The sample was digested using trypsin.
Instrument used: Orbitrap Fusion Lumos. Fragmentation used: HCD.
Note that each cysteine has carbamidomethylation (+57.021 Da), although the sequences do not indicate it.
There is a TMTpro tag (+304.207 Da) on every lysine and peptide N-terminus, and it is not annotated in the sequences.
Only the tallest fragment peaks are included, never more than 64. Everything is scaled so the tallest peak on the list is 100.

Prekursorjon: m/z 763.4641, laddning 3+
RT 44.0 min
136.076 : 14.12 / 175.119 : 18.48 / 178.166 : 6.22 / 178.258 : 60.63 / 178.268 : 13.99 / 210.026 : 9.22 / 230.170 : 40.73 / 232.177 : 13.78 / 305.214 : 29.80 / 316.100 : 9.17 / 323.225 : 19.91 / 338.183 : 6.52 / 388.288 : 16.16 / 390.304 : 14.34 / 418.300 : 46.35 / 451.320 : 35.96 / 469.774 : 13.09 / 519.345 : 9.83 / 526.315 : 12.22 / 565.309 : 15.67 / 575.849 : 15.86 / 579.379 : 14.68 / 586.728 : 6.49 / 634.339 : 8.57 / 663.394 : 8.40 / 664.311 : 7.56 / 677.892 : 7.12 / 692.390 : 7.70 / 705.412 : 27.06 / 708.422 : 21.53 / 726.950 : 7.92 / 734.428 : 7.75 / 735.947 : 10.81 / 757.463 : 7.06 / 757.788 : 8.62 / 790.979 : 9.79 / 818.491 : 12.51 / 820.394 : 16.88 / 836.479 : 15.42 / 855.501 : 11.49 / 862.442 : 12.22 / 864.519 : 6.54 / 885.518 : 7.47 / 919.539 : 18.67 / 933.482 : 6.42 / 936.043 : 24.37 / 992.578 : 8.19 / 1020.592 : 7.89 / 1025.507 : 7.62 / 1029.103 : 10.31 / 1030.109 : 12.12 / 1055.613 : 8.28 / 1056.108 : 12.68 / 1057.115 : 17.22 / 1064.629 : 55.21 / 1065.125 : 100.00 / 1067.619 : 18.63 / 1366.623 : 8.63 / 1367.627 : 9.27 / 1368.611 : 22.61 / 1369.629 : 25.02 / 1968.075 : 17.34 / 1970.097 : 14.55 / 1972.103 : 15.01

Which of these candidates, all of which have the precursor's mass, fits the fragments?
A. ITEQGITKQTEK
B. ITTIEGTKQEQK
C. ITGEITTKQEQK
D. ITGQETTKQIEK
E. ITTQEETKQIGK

ITGEITTKQEQK, candidate C.

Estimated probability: 99%
Assigned peaks:
ion	m/z
tag ion	305.214
a1	390.304
b1	418.300
y1	451.320
b2	519.345
y2	579.379
b4	705.412
y3	708.422
b8(2+)	726.950
y7(2+)	735.947
parent-18(3+)	757.463
parent-17(3+)	757.788
b9(2+)	790.979
b5	818.491
y4	836.479
b10(2+)	855.501
y10(2+)	885.518
b6	919.539
y11(2+)	936.043
b7	1020.592